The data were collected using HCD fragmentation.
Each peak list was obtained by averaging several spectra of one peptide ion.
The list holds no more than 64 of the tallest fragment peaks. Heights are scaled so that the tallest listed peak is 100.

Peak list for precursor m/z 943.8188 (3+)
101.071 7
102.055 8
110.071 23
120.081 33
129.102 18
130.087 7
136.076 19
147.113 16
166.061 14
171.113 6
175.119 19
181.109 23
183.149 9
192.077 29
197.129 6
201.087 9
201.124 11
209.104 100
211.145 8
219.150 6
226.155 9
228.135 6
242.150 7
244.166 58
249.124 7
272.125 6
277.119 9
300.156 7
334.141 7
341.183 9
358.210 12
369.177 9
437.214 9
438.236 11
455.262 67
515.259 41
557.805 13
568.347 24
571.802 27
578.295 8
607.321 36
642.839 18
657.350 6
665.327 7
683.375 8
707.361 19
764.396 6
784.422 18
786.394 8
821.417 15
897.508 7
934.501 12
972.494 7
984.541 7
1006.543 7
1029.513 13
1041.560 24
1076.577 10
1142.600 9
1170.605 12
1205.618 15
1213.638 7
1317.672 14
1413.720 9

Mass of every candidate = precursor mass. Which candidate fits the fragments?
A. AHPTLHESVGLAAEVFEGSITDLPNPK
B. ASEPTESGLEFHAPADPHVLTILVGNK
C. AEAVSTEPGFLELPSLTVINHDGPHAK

A
Matched b and y ions: 27 for A, 1 for B and 3 for C.

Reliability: firm
Annotated peaks: {"immonium E": 102.055, "immonium H": 110.071, "immonium F": 120.081, "y1-H2O": 129.102, "y1-NH3": 130.087, "y1": 147.113, "int GL": 171.113, "a2": 181.109, "int LP-CO": 183.149, "int AE": 201.087, "int SI": 201.124, "b2": 209.104, "int LP": 211.145, "y2-H2O": 226.155, "y4++": 228.135, "int GLA": 242.150, "y2": 244.166, "int FE-CO": 249.124, "int AAE": 272.125, "int FE": 277.119, "int AEV": 300.156, "int FEG": 334.141, "y3-NH3": 341.183, "y3": 358.210, "b8++": 437.214, "y4-NH3": 438.236, "y4": 455.262, "b10++": 515.259, "y5": 568.347, "b11++": 571.802, "int PTLHE": 578.295, "b12++": 607.321, "b13++": 642.839, "b6": 657.350, "int PTLHES": 665.327, "y6": 683.375, "b14++": 707.361, "y14-H2O++": 764.396, "y7": 784.422, "b7": 786.394, "b16-H2O++": 821.417, "y8": 897.508, "b9": 972.494, "y9": 984.541, "b10": 1029.513, "y10": 1041.560, "b11": 1142.600, "y11": 1170.605, "b12": 1213.638, "y12": 1317.672, "b14": 1413.720}